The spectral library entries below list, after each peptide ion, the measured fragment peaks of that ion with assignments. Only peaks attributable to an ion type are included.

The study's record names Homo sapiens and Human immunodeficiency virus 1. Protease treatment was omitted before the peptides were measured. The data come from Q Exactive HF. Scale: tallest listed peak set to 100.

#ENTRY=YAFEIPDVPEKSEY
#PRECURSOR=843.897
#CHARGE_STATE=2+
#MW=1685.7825
  Ion m/z       int     label
  120.081        37 immonium F
  136.076        20 immonium Y
  182.081         2        y1
  191.118         2 internal-AF-CO
  207.113         7        a2
  213.087         3 internal-PD
  219.113         5 internal-AF
  227.102         6 internal-PE
  235.108        20        b2
  243.134         2 internal-EI
  249.123         5 internal-FE-CO
  277.118        29 internal-FE
  293.113         6    y2-H2O
  312.155         6 internal-PDV
  348.155        12 internal-AFE
  355.197        22 internal-PEK
  382.176        16        b3
  390.202        14 internal-FEI
  442.229         4 internal-PEKS
  454.266         2 internal-VPEK
  461.239         8 internal-AFEI
  483.223        11        a4
  511.219        42        b4
  526.251         9        y4
  538.250         3 internal-PDVPE
  571.272         7 internal-PEKSE
  596.307        12        a5
  624.302         7        b5
  666.345         8 internal-PDVPEK
  734.334         3    y6-H2O
  752.345        51        y6
  851.414        20        y7
  935.450         3        b8
  966.441         2        y8
 1045.483         6    y9-H2O
 1063.493       100        y9
 1176.578         9       y10
 1305.623         3       y11
Confidence in the match: very high

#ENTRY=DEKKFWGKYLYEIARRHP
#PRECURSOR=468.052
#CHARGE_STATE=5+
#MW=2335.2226
  Ion m/z       int     label
  136.075        44 immonium Y
  159.092        10 immonium W
  217.082        15        a2
  749.451        16        y6
  878.494        41        y7
 1041.558       100        y8
 1154.641        40        y9
 1164.582         6    b9-H2O
 1317.704        37       y10
 1502.822        14       y12
 1688.899        18       y13
 1964.059         8       y15
 2092.159        13       y16
Confidence in the match: very high

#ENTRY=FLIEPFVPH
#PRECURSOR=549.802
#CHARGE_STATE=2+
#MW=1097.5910
  Ion m/z       int     label
   84.045         4 immonium E-H2O
   86.096        79 immonium L/I
  110.071        12 immonium H
  120.081        76 immonium F
  156.077        31        y1
  199.180         6 internal-LI-CO
  215.139        11 internal-IE-CO
  227.175         4 internal-LI
  233.165        80        a2
  235.119        33    y2-H2O
  243.134        15 internal-IE
  245.128         7 internal-PF
  253.129       100        y2
  261.160        63        b2
  344.197         6 internal-PFV
  352.198         6        y3
  374.244         9        b3
  441.250         2 internal-PFVP
  473.239         2 internal-EPFV
  503.287         2        b4
  596.319        51        y5
  707.351        12    y6-H2O
  725.362         3        y6
  838.445         7        y7
Confidence in the match: very high

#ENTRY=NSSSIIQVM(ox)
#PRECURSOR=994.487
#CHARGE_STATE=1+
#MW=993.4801
  Ion m/z       int     label
  228.134         5 internal-QV
  242.150         6 internal-IQ
  265.122        31        y2
  341.218        11 internal-IQV
  358.135        12    b4-H2O
  375.170        33    y3-H2O
  393.180        84        y3
  442.266         5  y4-CH4SO
  461.235         6        a5
  471.219        51    b5-H2O
  472.204         7    b5-NH3
  489.230        33        b5
  506.264        77        y4
  574.319         8        a6
  584.304        22    b6-H2O
  585.288        16    b6-NH3
  602.314        45        b6
  619.345        14        y5
  702.378         4        a7
  706.380        10        y6
  712.362        19    b7-H2O
  713.346        28    b7-NH3
  730.372        53        b7
  775.407         4    y7-H2O
  776.393         6    y7-NH3
  793.417        21        y7
  801.446         9        a8
  811.430        38    b8-H2O
  812.414        49    b8-NH3
  829.440       100        b8
  880.444         4        y8
  930.488         7 precursor-CH4SO
  976.475         9 precursor-H2O
  977.460        10 precursor-NH3
Confidence in the match: very high

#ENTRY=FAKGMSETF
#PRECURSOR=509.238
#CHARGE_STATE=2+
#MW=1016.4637
  Ion m/z       int     label
   74.060        31 immonium T
   84.045        20 immonium E-H2O
   84.081        65 immonium K-NH3
  102.055        18 immonium E
  104.053        13 immonium M
  120.081       100 immonium F
  166.086        82        y1
  191.118        13        a2
  219.113         7        b2
  249.123         7    y2-H2O
  267.134        35        y2
  500.234         4 precursor-H2O²⁺
  535.270         6        b5
  622.302         4        b6
  751.344        12        b7
  852.391         9        b8
Confidence in the match: very high

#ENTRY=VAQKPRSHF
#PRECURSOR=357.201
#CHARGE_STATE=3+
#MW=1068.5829
  Ion m/z       int     label
   84.045         5 immonium Q-NH3
   84.081        27 immonium K-NH3
  101.071         8 immonium Q
  110.071        35 immonium H
  120.081        59 immonium F
  143.118        34        a2
  166.086        22        y1
  171.113        24        b2
  200.103        24 internal-AQ
  377.703         2  y6-NH3²⁺
  441.241         9  y7-H2O²⁺
  476.759         3  y8-H2O²⁺
  478.252         7 internal-PRSH
  546.278         2        y4
  626.305         3    y5-NH3
  643.331        87        y5
  771.425        47        y6
  876.516         9        a8
  882.456        32    y7-NH3
  899.481         8        y7
  904.511         6        b8
  953.495         5    y8-NH3
  970.521       100        y8
 1069.590        17 precursor
Confidence in the match: very high